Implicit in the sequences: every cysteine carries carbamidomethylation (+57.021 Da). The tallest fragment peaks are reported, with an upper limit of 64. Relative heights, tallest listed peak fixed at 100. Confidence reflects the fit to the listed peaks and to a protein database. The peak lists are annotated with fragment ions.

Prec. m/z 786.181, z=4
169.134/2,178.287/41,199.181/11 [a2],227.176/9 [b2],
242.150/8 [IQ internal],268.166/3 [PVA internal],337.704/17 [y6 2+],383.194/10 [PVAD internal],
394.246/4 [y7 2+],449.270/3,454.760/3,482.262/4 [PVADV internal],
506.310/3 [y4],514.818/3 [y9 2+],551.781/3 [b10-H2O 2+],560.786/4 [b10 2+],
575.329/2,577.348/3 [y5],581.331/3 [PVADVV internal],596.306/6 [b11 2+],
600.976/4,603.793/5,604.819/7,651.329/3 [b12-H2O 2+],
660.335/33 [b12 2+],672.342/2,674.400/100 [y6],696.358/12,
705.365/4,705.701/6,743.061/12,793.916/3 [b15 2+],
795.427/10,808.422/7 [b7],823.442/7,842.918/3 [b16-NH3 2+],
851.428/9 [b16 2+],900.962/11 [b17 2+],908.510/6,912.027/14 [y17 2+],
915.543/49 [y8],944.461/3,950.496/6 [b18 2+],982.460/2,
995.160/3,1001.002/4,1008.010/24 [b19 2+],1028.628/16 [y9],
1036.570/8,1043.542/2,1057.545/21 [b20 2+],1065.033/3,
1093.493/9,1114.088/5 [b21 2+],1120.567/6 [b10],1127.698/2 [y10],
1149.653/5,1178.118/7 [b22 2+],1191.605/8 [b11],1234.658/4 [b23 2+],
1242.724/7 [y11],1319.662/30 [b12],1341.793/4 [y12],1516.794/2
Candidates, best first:
- IITDVHEPSQAQPVADVVDVIQLPAFLAR [very high, 99%]
Modified residues: none | Theoretical neutral mass: 3140.6870 Da | Explained intensity: 73% | Neutral mass: 3140.695 Da | Order taken from the database: T3-E7, P8-Q10, P13-A15, F26-R29

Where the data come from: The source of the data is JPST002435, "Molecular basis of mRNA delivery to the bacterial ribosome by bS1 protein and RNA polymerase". Sample from Escherichia coli. Sample conditions: fraction: peptide SEC fraction 6. The digesting enzyme was trypsin. Measured on Orbitrap Fusion Lumos (HCD).